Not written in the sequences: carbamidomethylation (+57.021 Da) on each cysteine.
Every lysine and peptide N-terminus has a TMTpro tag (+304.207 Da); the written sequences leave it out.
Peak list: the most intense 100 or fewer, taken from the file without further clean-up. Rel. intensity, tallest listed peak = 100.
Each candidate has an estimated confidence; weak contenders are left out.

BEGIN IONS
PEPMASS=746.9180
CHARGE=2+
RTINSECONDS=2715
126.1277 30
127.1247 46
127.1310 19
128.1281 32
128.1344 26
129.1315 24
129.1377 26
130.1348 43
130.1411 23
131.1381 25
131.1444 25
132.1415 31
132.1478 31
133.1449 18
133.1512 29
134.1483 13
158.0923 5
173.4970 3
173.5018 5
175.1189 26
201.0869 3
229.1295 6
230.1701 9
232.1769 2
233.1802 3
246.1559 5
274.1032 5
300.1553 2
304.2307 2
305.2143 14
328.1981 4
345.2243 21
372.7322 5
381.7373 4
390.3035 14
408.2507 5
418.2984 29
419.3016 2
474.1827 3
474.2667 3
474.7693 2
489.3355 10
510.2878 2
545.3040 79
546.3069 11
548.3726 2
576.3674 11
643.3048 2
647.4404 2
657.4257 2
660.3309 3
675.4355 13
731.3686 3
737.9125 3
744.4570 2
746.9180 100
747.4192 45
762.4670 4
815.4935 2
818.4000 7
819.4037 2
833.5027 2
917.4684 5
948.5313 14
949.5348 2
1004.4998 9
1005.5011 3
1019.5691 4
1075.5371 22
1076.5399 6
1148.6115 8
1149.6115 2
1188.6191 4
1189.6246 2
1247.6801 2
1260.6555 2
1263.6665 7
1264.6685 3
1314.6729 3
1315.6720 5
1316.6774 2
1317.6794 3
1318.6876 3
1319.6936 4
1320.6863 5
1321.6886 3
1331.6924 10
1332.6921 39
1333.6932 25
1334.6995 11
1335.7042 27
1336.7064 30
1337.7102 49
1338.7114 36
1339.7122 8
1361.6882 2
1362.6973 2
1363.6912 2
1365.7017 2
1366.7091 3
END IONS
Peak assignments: 126.1277 = reporter; 127.1247 = reporter; 127.1310 = reporter; 128.1281 = reporter; 128.1344 = reporter; 129.1315 = reporter; 129.1377 = reporter; 130.1348 = reporter; 130.1411 = reporter; 131.1381 = reporter; 131.1444 = reporter; 132.1415 = reporter; 132.1478 = reporter; 133.1449 = reporter; 133.1512 = reporter; 134.1483 = reporter; 158.0923 = y1-NH3; 175.1189 = y1; 201.0869 = int(AE); 229.1295 = y2-NH3; 246.1559 = y2; 274.1032 = int(SAD); 300.1553 = int(AEV); 305.2143 = cleaved tag; 328.1981 = y3-NH3; 345.2243 = y3; 390.3035 = a1; 418.2984 = b1; 419.3016 = b1 iso1; 474.2667 = y4; 489.3355 = b2; 545.3040 = y5; 546.3069 = y5 iso1; 548.3726 = a3; 576.3674 = b3; 643.3048 = y6-NH3; 647.4404 = a4; 657.4257 = b4-H2O; 660.3309 = y6; 675.4355 = b4; 731.3686 = y7; 737.9125 = prec-H2O++; 744.4570 = b5-H2O; 746.9180 = prec++; 747.4192 = prec++ iso1; 762.4670 = b5; 815.4935 = b6-H2O; 818.4000 = y8; 819.4037 = y8 iso1; 833.5027 = b6; 917.4684 = y9; 948.5313 = b7; 949.5348 = b7 iso1; 1004.4998 = y10; 1005.5011 = y10 iso1; 1019.5691 = b8; 1075.5371 = y11; 1076.5399 = y11 iso1; 1148.6115 = b9; 1149.6115 = b9 iso1; 1247.6801 = b10
Top hit: LASVSADAEVAR (almost certain, 99%)
Mods: only the fixed ones; Mass error: -0.2 ppm; Explained intensity: 74%; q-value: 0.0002; Organism: Rattus norvegicus; Neutral mass: 1491.821 Da

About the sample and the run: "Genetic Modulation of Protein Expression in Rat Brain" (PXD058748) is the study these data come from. Taxon: Rattus norvegicus. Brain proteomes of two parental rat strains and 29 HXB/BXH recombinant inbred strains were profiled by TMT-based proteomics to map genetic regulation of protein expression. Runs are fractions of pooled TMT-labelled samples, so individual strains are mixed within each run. Sample conditions: material: whole brain. Proteolysis: trypsin. Spectra were recorded on Orbitrap Fusion using HCD fragmentation.